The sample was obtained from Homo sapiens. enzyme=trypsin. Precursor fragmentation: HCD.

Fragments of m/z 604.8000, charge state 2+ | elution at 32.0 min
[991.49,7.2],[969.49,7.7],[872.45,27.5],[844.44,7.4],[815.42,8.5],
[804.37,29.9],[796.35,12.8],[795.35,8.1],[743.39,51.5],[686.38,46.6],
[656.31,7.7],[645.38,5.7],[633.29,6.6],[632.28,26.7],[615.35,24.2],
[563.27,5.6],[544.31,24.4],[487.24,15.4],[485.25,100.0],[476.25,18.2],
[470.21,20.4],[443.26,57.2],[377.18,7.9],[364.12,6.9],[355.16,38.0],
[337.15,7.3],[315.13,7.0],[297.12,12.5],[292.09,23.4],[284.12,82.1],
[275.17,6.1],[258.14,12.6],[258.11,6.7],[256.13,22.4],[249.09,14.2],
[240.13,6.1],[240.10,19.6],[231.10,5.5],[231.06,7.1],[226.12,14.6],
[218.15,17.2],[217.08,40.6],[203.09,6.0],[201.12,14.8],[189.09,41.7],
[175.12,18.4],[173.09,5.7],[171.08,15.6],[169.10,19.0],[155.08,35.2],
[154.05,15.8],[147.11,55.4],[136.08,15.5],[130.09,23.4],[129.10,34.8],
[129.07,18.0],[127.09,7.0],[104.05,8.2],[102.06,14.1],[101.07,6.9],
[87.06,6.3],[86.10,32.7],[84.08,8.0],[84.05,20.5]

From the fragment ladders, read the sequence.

The precursor appears at m/z 604.8000 with charge 2+; its neutral mass is 1207.585 Da.

y ladder, read from the C-terminal end, beginning with water plus a proton (19.018):
y1 147.11: +128.09 = K
y2 218.15: +71.04 = A
y4 443.26: +225.11 = perhaps P + Q (order unknown)
y5 544.31: +101.05 = T
y6 615.35: +71.04 = A
y7 686.38: +71.03 = A
y8 815.42: +129.04 = E
y9 872.45: +57.03 = G
y10 969.49: +97.04 = P
From the final y ion to the full peptide (MH+): 239.10 = a gap, left open

b series | from N-terminus | start H+ (1.007):
b(n) 240.10: +239.09 = a gap, left open
b(n) 337.15: +97.05 = P

These singly charged ions give only part of the sequence: (239.09 Da)PGEAAT(225.11 Da)AK.

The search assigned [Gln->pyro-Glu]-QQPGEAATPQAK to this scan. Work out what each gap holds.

239.09: [Gln->pyro-Glu]-QQ, 239.091 by calculation
225.11: PQ, 225.111 by calculation
The peptide's calculated mass is 1207.583 Da.

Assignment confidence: 99%
Assigned peaks: 84.05 a1, 84.08 imm K-17, 101.07 imm Q, 102.06 imm E, 129.10 y1-18, 130.09 y1-17, 147.11 y1, 201.12 y2-17, 218.15 y2, 240.10 b2, 258.11 int GEA, 284.12 int PGE, 337.15 b3, 355.16 int PGEA, 443.26 y4, 476.25 y10-18(2+), 485.25 y10(2+), 544.31 y5, 615.35 y6, 686.38 y7, 815.42 y8, 872.45 y9, 969.49 y10